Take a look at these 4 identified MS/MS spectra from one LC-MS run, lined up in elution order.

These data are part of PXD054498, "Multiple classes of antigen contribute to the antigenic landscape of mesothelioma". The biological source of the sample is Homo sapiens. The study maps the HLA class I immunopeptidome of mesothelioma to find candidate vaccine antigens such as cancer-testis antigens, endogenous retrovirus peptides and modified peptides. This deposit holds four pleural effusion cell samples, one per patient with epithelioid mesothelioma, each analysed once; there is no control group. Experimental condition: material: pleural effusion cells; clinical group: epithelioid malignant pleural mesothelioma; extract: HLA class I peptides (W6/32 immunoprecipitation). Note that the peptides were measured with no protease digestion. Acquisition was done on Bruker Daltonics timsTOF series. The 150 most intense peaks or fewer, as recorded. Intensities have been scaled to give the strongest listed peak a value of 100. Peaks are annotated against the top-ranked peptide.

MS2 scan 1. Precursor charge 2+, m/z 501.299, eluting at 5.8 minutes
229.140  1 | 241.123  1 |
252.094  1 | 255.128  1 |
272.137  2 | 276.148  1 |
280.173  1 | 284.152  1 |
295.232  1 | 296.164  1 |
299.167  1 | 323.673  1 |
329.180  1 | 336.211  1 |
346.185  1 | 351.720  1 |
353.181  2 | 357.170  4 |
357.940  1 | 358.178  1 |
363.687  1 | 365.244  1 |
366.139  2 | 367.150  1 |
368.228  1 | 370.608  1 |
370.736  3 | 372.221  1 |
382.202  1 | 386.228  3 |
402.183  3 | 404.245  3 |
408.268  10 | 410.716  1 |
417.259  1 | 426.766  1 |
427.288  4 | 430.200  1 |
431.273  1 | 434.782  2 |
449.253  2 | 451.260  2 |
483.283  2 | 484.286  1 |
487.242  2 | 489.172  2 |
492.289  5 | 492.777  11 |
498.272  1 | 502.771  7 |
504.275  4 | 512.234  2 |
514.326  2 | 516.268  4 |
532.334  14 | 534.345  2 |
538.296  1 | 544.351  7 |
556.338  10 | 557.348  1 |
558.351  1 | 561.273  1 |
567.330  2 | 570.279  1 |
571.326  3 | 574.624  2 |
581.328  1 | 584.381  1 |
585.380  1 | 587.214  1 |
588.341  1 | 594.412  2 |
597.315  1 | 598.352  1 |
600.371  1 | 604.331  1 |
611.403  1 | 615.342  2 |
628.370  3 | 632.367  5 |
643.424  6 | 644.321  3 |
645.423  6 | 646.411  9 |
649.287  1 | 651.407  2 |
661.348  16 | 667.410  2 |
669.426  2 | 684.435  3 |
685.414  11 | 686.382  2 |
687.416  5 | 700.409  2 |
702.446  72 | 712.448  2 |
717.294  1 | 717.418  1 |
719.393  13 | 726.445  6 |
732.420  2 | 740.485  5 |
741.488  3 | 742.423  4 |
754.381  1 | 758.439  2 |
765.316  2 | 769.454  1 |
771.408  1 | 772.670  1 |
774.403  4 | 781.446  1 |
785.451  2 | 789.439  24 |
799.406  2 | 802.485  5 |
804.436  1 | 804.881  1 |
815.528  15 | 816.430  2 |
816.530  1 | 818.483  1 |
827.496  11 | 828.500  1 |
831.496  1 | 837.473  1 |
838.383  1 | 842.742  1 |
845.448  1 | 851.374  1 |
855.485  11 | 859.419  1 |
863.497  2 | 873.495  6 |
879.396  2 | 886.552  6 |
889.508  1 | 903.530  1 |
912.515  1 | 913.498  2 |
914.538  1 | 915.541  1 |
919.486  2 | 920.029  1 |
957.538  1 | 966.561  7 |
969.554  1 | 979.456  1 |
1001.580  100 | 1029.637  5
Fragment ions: y2 276.148, a4 329.180, y6++ 351.720, b4 357.170, b4 13C 358.178, y3-H2O 386.228, y3 404.245, y7++ 408.268, y8-H2O++ 434.782, precursor-H2O++ 492.289, precursor-NH3++ 492.777, y4-H2O 514.326, y4 532.334, b6-NH3 581.328, b6 598.352, y5 645.423, y6-H2O 684.435, y6-NH3 685.414, y6 702.446, b7 726.445, y7 815.528, y7 13C 816.530, a8 827.496, a8 13C 828.500, b8-H2O 837.473, b8 855.485, y8 886.552, precursor 1001.580
Possible peptides:
- DAIGIKKEK (0.99)

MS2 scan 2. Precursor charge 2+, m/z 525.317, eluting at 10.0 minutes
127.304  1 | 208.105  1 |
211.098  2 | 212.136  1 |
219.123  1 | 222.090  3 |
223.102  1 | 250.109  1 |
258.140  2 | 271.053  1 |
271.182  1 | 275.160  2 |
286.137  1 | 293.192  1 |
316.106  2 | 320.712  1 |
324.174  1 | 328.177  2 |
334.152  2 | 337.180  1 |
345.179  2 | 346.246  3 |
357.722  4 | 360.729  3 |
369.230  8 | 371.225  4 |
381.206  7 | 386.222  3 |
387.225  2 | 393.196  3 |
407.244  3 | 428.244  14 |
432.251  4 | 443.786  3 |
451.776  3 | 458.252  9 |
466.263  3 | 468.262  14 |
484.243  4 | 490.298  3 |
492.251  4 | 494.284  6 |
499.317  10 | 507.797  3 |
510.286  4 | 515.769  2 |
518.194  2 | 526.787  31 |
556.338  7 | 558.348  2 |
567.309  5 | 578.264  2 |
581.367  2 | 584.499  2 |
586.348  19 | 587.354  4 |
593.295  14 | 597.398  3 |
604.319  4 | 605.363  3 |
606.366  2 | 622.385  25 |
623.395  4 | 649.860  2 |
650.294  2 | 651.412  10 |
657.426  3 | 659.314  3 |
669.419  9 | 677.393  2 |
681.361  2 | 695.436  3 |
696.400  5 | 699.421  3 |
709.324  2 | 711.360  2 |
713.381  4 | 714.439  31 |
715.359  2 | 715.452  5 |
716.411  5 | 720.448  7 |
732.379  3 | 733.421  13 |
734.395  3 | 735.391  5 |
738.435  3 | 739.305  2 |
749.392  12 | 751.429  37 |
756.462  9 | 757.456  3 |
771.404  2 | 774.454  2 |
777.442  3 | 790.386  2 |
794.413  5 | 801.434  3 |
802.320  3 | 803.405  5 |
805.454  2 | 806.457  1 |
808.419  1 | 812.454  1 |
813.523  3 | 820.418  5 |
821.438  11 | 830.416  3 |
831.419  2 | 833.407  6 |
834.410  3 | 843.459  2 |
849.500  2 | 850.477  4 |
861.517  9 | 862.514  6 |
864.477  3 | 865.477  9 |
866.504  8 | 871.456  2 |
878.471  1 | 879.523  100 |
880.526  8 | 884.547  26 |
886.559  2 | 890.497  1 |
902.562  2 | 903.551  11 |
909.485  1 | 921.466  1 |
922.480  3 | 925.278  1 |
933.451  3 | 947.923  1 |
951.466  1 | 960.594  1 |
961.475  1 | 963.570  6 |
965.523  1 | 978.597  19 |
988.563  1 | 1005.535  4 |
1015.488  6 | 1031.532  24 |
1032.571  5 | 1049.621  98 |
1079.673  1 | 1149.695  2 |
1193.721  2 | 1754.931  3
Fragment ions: internal EKI 371.225, y3 381.206, b4 428.244, internal EKIS 458.252, y4 494.284, internal KEKI 499.317, b5 556.338, y5-NH3 605.363, y5-NH3 13C 606.366, y5 622.385, y5 13C 623.395, b6-H2O 651.412, b6 669.419, y6-H2O 733.421, y6-NH3 734.395, b7-H2O 738.435, y6 751.429, b7 756.462, b7 13C 757.456, y7-H2O 861.517, y7-H2O 13C 862.514, y7 879.523, y7 13C 880.526, b8 884.547, y8-H2O 960.594, y8 978.597, precursor 1049.621
Possible peptides:
- AVKEKISKF (0.99)

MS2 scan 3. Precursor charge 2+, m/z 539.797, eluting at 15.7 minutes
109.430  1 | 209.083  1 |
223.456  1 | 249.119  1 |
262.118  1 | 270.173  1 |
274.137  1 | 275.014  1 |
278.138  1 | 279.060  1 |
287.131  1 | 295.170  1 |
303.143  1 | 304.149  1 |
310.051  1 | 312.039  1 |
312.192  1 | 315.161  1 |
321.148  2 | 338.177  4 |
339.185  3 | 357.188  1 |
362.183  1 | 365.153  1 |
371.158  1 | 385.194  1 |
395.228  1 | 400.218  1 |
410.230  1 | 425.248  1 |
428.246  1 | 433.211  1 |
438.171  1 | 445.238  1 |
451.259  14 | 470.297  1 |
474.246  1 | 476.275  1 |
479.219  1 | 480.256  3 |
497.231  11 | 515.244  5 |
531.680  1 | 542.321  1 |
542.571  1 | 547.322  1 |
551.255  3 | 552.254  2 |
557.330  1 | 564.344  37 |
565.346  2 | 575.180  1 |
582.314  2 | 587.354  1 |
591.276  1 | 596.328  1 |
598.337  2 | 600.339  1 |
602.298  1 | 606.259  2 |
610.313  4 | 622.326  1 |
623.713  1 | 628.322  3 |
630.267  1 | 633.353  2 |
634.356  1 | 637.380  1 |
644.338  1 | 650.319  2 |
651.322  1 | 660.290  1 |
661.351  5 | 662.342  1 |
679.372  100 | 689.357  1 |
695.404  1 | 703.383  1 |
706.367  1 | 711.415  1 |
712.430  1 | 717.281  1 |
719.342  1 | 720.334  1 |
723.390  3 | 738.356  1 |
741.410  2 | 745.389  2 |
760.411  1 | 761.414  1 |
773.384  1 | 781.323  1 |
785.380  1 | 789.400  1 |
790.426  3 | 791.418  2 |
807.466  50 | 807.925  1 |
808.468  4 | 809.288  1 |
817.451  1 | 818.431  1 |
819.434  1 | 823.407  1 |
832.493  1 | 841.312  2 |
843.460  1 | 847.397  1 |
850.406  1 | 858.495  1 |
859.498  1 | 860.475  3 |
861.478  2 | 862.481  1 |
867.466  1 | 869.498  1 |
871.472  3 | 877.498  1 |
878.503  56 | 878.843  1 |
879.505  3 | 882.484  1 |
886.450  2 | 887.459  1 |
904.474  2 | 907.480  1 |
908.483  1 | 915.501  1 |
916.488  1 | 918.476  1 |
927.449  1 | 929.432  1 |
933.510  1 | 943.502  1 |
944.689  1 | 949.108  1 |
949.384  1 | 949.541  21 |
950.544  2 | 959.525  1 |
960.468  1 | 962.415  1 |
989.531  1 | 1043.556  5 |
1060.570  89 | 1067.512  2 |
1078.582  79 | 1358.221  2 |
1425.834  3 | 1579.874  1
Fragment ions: b5-H2O++ 249.119, internal AKD 315.161, y2-NH3 321.148, y2 338.177, y6-H2O++ 395.228, b4 400.218, internal AKDL 428.246, y3 451.259, internal KDLL 470.297, b5-H2O 497.231, b5 515.244, y4-NH3 547.322, y4 564.344, y4 13C 565.346, a6 600.339, b6-H2O 610.313, b6 628.322, y5-H2O 661.351, y5-NH3 662.342, y5 679.372, b7-H2O 723.390, b7 741.410, y6-NH3 790.426, y6-NH3 13C 791.418, y6 807.466, y6 13C 808.468, y7-H2O 860.475, y7-H2O 13C 861.478, y7-H2O 13C2 862.481, y7 878.503, y7 13C 879.505, b8-H2O 886.450, b8-H2O 13C 887.459, b8 904.474, y8 949.541, y8 13C 950.544, precursor 1078.582
Possible peptides:
- EAAKDLLYR (0.99)

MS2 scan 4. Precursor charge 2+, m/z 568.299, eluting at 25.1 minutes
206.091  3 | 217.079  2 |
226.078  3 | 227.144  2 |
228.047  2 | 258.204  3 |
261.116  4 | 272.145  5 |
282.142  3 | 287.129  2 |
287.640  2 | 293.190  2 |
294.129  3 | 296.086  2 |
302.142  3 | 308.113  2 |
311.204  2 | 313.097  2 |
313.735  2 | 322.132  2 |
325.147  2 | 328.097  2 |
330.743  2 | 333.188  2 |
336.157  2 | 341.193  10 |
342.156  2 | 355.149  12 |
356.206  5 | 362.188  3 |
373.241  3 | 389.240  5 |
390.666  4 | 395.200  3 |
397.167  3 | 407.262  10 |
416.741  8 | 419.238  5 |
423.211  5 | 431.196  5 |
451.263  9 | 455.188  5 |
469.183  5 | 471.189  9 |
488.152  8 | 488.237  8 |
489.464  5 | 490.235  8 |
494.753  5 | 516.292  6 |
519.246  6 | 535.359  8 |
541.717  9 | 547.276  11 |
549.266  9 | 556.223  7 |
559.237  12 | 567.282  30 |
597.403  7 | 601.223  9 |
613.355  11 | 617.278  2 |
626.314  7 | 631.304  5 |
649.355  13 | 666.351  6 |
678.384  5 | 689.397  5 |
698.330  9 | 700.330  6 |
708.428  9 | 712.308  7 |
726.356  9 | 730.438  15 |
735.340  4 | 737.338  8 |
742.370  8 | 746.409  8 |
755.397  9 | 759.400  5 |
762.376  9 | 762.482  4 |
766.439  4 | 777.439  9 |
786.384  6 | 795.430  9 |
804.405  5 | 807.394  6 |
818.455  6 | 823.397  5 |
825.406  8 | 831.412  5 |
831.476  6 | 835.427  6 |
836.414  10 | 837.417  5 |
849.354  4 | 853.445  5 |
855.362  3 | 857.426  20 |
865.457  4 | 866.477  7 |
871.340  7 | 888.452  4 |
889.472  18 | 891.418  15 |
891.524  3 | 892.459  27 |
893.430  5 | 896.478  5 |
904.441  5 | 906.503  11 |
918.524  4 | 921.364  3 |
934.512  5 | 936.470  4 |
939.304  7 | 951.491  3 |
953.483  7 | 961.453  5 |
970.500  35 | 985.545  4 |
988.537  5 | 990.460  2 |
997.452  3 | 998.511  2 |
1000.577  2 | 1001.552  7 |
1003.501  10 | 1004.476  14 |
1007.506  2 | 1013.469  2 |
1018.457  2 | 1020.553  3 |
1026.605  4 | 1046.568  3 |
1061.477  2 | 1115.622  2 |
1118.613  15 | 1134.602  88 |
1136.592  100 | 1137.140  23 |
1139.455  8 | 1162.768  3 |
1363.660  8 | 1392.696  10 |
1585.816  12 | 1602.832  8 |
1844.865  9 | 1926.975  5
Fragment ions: a2 217.079, y6-NH3++ 373.241, y3 407.262, b4 488.152, y4 535.359, b5 601.223, b6-NH3 712.308, y6 762.482, b7 857.426, y7 891.524, b8-NH3 953.483, b8 970.500, y8-NH3 1003.501, y8 1020.553
Possible peptides:
- DEENLKKIF (0.85)